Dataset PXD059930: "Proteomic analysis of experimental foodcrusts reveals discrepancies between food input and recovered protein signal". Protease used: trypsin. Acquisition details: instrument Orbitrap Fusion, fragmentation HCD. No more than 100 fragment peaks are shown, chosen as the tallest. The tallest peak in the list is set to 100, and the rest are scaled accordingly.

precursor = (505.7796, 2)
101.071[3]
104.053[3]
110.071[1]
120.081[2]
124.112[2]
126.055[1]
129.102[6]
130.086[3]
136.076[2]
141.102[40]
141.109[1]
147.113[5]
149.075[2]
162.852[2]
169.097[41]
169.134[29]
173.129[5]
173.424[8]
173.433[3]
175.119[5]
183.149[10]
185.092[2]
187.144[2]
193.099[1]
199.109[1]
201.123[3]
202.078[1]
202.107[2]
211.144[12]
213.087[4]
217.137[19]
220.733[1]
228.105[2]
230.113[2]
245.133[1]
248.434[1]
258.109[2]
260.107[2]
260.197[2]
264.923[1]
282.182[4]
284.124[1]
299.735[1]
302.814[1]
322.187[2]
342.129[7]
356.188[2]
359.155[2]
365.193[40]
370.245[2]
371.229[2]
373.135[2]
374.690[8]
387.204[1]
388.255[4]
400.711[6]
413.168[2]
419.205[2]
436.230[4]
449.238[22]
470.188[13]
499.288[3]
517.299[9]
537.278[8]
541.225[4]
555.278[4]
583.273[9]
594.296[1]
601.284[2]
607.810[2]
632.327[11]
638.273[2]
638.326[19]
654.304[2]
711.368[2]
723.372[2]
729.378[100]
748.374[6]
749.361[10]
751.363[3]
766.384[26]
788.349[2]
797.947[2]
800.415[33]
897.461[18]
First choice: IPAPDEQLK
Probability correct: 99%
Precursor error: +0.2 ppm
Bonds covered: 8 of 8
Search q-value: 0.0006
Source protein: Alpha-1,4 glucan phosphorylase (pygma, B5DG55)
Position in protein: 836-844
Residues the ladder does not order: none
Labelled peaks:
101.071: imm. Q
129.102: y1-H2O
130.086: y1-NH3
141.102: int. PA-CO
147.113: y1
169.097: int. PA
183.149: a2
185.092: int. PD-CO
211.144: b2
213.087: int. PD
230.113: int. EQ-CO
258.109: int. EQ
260.197: y2
282.182: b3
284.124: int. APD
342.129: int. PDE
356.188: y6-H2O²⁺
365.193: y6²⁺
370.245: y3-H2O
371.229: y3-NH3
373.135: int. DEQ
388.255: y3
400.711: y7²⁺
413.168: int. APDE
449.238: y8²⁺
470.188: int. PDEQ
499.288: y4-H2O
517.299: y4
583.273: int. PDEQL
632.327: y5
711.368: y6-H2O
723.372: a7
729.378: y6
751.363: b7
800.415: y7
897.461: y8